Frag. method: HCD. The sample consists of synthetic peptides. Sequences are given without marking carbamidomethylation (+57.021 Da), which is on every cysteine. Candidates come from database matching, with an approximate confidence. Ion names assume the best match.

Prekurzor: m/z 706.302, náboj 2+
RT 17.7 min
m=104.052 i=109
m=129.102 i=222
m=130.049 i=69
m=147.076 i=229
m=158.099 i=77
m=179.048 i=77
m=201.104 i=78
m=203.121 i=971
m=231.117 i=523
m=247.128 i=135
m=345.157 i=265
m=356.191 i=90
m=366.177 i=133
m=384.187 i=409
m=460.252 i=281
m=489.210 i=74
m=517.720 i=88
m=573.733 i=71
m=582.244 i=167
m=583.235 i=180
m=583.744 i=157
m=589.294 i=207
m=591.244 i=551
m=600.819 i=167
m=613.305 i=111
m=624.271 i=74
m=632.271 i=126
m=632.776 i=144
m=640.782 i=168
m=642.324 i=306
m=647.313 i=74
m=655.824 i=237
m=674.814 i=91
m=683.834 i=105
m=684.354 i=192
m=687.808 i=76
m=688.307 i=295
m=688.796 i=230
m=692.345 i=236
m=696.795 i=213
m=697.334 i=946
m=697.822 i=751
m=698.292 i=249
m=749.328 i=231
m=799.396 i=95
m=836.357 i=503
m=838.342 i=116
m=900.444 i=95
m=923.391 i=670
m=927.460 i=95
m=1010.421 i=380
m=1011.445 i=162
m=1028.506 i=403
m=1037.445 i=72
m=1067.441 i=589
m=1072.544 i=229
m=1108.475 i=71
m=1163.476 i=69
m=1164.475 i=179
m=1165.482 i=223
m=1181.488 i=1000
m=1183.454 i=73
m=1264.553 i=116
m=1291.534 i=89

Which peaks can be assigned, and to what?
247.13 → y2
460.25 → y4
589.29 → y5
749.33 → y6
836.36 → y7
923.39 → y8
1010.42 → y9
1067.44 → y10
1181.49 → y11
591.24 → y11++
640.78 → y12++
231.12 → b2
345.16 → b3
489.21 → b5
1165.48 → b11
583.24 → b11++
1264.55 → b12
632.78 → b12++
130.05 → y1-H2O
1163.48 → y11-H2O
1164.48 → y11-NH3
582.24 → y11-H2O++
632.27 → y12-NH3++
624.27 → b12-NH3++
203.12 → a2
104.05 → imm. M

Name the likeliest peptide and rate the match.
MVNGSSSCEGRVE
Assignment confidence: secure, 99%

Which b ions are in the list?
b2, b3, b5, b11 and b12.

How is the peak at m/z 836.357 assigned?
At m/z 836.357 the ion is y7, which denotes the last 7 residues (SCEGRVE), charge 1+.

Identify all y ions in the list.
y2, y4, y5, y6, y7, y8, y9, y10, y11 and y12.